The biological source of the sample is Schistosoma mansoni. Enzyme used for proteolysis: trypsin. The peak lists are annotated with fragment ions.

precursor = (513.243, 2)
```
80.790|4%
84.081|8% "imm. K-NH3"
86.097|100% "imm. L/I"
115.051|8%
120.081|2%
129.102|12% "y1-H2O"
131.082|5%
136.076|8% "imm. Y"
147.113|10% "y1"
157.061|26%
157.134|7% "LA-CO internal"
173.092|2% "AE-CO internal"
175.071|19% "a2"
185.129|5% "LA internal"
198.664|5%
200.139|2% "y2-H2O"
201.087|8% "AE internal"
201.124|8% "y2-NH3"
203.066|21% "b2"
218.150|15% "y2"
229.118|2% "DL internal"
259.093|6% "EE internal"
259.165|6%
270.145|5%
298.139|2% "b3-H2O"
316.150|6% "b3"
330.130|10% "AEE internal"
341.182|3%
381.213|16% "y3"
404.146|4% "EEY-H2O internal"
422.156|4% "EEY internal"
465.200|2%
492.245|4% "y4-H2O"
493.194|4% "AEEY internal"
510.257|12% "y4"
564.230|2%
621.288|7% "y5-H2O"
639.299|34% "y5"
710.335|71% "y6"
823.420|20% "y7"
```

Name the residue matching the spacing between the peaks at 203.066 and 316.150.
Peak-to-peak difference 113.084; matches leucine or isoleucine (L/I), residue mass 113.084.

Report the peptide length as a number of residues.
A total of 9 residues.

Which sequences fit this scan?
SDLAEEYAK, 0.99

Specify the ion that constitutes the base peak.
The m/z 86.097 peak is imm. L/I, meaning the immonium ion of leucine or isoleucine.

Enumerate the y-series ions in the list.
y1, y2, y3, y4, y5, y6 and y7.